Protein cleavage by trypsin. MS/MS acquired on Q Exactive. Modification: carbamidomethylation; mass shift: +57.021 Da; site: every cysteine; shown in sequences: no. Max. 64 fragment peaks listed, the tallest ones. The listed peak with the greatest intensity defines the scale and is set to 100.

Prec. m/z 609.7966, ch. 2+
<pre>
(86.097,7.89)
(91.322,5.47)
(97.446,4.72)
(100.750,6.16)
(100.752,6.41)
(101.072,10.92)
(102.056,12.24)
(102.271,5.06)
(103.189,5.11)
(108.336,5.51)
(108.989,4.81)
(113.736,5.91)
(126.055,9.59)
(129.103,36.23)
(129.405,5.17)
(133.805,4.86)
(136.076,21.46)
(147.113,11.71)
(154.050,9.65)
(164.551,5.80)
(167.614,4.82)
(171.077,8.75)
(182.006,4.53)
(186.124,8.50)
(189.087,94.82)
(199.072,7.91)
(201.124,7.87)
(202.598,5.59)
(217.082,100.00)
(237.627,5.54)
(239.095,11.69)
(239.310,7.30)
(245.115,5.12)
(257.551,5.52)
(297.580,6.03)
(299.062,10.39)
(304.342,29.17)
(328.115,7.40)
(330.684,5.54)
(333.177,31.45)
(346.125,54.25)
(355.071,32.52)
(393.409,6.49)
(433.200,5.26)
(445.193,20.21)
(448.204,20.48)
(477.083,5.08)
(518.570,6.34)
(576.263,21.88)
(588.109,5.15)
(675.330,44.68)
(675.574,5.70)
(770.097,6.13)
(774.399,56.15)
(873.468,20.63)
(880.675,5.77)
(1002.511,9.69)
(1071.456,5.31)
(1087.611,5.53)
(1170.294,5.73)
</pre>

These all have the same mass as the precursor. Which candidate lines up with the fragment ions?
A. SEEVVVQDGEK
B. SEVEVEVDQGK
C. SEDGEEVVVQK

Pick A, SEEVVVQDGEK.

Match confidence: 0.99
Fragment annotation: 101.072 -> immonium Q, 102.056 -> immonium E, 129.103 -> y1-H2O, 147.113 -> y1, 189.087 -> a2, 199.072 -> b2-H2O, 217.082 -> b2, 328.115 -> b3-H2O, 333.177 -> y3, 346.125 -> b3, 445.193 -> b4, 448.204 -> y4, 576.263 -> y5, 675.330 -> y6, 774.399 -> y7, 873.468 -> y8, 1002.511 -> y9